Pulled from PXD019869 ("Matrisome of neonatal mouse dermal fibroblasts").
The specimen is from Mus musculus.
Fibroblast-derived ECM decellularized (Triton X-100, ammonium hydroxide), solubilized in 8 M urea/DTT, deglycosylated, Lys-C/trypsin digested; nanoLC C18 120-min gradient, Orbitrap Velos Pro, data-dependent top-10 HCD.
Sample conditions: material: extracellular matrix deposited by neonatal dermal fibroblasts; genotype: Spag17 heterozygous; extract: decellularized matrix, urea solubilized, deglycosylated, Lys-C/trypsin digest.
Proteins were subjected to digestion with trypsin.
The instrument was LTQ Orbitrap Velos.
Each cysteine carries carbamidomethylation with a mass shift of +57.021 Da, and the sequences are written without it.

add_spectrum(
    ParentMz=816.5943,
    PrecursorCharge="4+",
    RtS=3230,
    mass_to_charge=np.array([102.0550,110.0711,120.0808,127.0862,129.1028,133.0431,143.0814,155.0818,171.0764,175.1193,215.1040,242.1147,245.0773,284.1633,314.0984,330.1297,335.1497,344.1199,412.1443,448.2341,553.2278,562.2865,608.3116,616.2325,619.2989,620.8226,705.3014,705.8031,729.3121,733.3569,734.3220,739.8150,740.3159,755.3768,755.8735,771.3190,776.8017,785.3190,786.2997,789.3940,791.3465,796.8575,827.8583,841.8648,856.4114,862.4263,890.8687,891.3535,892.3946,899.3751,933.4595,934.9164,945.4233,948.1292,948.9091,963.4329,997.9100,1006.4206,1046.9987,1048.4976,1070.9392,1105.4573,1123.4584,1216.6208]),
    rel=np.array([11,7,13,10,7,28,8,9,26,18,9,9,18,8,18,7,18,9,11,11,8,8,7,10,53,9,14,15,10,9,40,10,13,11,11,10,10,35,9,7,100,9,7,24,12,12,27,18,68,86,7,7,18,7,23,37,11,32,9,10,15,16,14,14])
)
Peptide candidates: {"CNHGFILSHNNDCIDVDECATGN[Deamidated]GNLCR": 0.98}
Elemental formula: C129H199N43O49S4
Error: +6.0 ppm
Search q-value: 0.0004
Protein: Fibrillin-1 (Fbn1, Q61554)
Species: Mus musculus
Neutral mass: 3262.348 Da
Ions assigned: Imm-E 102.0550; Imm-H 110.0711; Imm-F 120.0808; a1 133.0431; y1 175.1193; DV internal 215.1040; DE internal 245.0773; DVD internal 330.1297; y2 335.1497; NND internal 344.1199; b3 412.1443; y3 448.2341; y10-H2O^2 553.2278; b5 616.2325; y5 619.2989; b12^2 705.3014; b12^2 iso1 705.8031; b6 729.3121; y6 734.3220; b13-NH3^2 776.8017; b13^2 785.3190; y7 791.3465; b14^2 841.8648; b15-NH3^2 890.8687; y8 892.3946; b15^2 899.3751; y9-H2O 945.4233; b16^2 948.9091; y9 963.4329; b17-NH3^2 997.9100; b17^2 1006.4206; b18^2 1070.9392; y10-H2O 1105.4573; y10 1123.4584